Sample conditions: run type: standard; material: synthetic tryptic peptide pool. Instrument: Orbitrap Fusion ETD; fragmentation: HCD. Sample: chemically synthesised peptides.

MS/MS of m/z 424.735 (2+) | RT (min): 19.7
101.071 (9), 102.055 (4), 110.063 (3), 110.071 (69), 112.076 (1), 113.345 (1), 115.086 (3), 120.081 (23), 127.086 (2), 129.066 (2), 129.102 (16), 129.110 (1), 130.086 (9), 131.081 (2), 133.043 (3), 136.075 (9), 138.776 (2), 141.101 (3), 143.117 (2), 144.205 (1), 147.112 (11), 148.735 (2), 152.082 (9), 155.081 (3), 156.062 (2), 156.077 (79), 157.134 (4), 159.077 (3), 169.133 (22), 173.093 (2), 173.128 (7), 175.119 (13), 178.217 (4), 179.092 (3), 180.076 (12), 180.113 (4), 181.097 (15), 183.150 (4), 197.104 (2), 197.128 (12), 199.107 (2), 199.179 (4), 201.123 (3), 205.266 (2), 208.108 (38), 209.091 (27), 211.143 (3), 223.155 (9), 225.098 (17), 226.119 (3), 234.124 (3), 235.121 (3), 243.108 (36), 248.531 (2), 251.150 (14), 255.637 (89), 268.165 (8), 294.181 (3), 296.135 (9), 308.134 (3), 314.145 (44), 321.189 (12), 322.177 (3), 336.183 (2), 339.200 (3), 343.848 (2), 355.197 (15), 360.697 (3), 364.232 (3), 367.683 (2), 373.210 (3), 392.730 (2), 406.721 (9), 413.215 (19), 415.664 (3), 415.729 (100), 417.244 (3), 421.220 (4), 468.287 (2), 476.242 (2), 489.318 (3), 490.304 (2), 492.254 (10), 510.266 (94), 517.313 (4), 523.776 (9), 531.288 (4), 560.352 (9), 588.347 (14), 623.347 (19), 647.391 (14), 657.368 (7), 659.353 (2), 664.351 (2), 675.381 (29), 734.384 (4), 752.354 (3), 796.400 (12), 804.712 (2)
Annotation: 156.077 is y1 | 243.108 is y2 | 314.145 is y3 | 413.215 is y4 | 510.266 is y5 | 255.637 is y5 2+ | 623.347 is y6 | 226.119 is b2 | 339.200 is b3 | 225.098 is y2-H2O | 296.135 is y3-H2O | 492.254 is y5-H2O | 208.108 is b2-H2O | 209.091 is b2-NH3 | 321.189 is b3-H2O | 322.177 is b3-NH3 | 517.313 is b5-H2O | 588.347 is b6-H2O | 675.381 is b7-H2O | 101.071 is a1 | 415.729 is precursor-H2O 2+ | 131.081 is int(AS-CO) | 159.077 is int(AS) | 169.133 is int(PV-CO) | 183.150 is int(PI-CO) | 197.128 is int(PV) | 211.143 is int(PI) | 268.165 is int(PVA) | 355.197 is int(PVAS) | 110.071 is imm H
Sequences that fit:
1. QPIPVASH (99%)
Theoretical neutral mass: 847.4552 Da
Share of listed intensity explained: 70%
Bonds covered: 6 of 7
Order taken from the database: Q1-P2